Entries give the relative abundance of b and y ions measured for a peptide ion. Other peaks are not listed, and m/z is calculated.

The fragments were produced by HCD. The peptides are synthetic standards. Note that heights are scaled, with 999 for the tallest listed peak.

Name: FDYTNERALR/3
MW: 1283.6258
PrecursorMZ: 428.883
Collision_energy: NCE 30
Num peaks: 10
175.119 110 y1
258.174 60 y4++
263.103 70 b2
322.696 10 y5++
359.240 20 y3
379.717 50 y6++
430.241 200 y7++
511.773 999 y8++
569.286 899 y9++
758.427 70 y6

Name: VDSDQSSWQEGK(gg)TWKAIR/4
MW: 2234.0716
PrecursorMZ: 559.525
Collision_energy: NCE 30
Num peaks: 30
175.119 210 y1
215.103 440 b2
288.203 100 y2
302.135 60 b3
337.211 30 y5++
359.240 220 y3
387.735 60 y6++
417.162 50 b4
487.335 150 y4
506.272 70 y11+++
508.804 110 y7++
535.283 30 y12+++
537.314 719 y8++
545.220 70 b5
601.836 999 y9++
606.980 50 y14+++
632.252 40 b6
645.322 40 y15+++
665.865 859 y10++
673.414 130 y5
712.675 40 y17+++
719.284 90 b7
758.905 609 y11++
774.462 280 y6
802.421 609 y12++
845.937 779 y13++
909.966 100 y14++
967.479 80 y15++
1073.621 110 y8
1202.664 60 y9

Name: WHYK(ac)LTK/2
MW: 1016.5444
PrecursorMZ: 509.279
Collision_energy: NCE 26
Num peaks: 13
147.113 130 y1
248.160 120 y2
324.146 649 b2
361.245 60 y3
416.240 879 y6++
436.227 40 b6++
487.209 70 b3
531.350 130 y4
657.314 70 b4
694.413 999 y5
770.398 100 b5
831.472 270 y6
871.446 80 b6

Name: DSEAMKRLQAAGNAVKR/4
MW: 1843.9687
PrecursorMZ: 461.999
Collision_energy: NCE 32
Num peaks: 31
175.119 344 y1
201.645 69 y3++
203.066 253 b2
237.163 115 y4++
294.185 57 y5++
303.214 459 y2
322.696 69 y6++
332.109 115 b3
358.214 69 y7++
393.733 57 y8++
395.239 92 y11+++
402.282 321 y3
403.146 115 b4
437.937 287 y12+++
473.319 207 y4
481.617 436 y13+++
505.296 999 y14+++
514.304 34 y10++
548.310 459 y15+++
565.785 34 b10++
577.321 172 y16+++
587.362 80 y5
592.355 92 y11++
601.303 34 b11++
629.814 69 b12++
644.384 241 y6
656.402 241 y12++
686.836 138 b13++
715.421 115 y7
721.922 126 y13++
786.458 80 y8

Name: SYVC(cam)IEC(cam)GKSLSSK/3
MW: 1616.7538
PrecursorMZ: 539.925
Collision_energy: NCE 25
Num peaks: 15
147.113 20 y1
234.145 10 y2
251.103 330 b2
350.171 60 b3
433.724 20 y8++
498.245 50 y9++
521.293 20 y5
554.787 150 y10++
634.802 679 y11++
684.336 999 y12++
706.409 10 y7
765.868 20 y13++
866.440 30 y8
995.483 40 y9
1108.567 20 y10

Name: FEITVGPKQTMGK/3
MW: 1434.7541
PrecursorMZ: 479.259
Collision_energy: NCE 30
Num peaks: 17
147.113 100 y1
204.134 170 y2
277.118 320 b2
335.175 50 y3
395.218 50 y7++
423.729 250 y8++
436.222 40 y4
473.263 290 y9++
523.787 529 y10++
564.281 40 y5
580.329 999 y11++
644.850 390 y12++
692.376 20 y6
789.429 120 y7
846.450 340 y8
945.519 150 y9
1046.566 80 y10

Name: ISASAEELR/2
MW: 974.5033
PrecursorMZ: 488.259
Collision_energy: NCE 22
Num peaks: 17
175.119 30 y1
201.123 579 b2
272.160 50 b3
288.203 60 y2
352.682 20 y6++
359.193 60 b4
388.201 120 y7++
417.246 50 y3
430.230 40 b5
431.717 60 y8++
546.288 190 y4
559.272 10 b6
617.325 240 y5
688.315 10 b7
704.357 480 y6
775.394 999 y7
862.427 759 y8